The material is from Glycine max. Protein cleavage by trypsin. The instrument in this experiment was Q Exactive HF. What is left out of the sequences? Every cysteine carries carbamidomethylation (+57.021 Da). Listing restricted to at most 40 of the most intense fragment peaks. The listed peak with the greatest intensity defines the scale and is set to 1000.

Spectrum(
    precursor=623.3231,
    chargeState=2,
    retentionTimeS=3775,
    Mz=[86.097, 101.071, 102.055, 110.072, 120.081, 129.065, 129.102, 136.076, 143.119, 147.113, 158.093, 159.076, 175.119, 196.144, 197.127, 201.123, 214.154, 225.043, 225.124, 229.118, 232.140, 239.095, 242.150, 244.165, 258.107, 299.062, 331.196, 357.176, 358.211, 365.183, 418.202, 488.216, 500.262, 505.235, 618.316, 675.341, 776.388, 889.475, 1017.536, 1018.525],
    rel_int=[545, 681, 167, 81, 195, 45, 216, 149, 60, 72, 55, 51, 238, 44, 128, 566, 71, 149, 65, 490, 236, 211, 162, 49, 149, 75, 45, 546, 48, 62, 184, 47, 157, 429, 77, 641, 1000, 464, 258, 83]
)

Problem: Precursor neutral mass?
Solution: 1244.632 Da, from (m/z − 1.00728) × 2.

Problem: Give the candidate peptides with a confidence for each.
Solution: VEQLTGLSGEGR [99%]

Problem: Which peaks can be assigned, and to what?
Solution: y8 (776.388), imm(Q) (101.071), y7 (675.341), a2 (201.123), b3 (357.176), imm(L/I) (86.097), b2 (229.118), y9 (889.475), y5 (505.235), y10 (1017.536), y1 (175.119), y2 (232.140), y4 (418.202), imm(E) (102.055), internal-QL (242.150), y10-H2O²⁺ (500.262), internal-EQ (258.107), y6 (618.316), internal-QL-CO (214.154), y1-NH3 (158.093), internal-TG (159.076)

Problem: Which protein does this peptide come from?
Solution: Stearoyl-[acyl-carrier-protein] 9-desaturase, chloroplastic (ACPD, Q42807), residues 338 to 349 (shared; other genes: 6).

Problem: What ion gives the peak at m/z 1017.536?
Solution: The peak at m/z 1017.536 is y10: the last 10 residues (QLTGLSGEGR), charge 1+.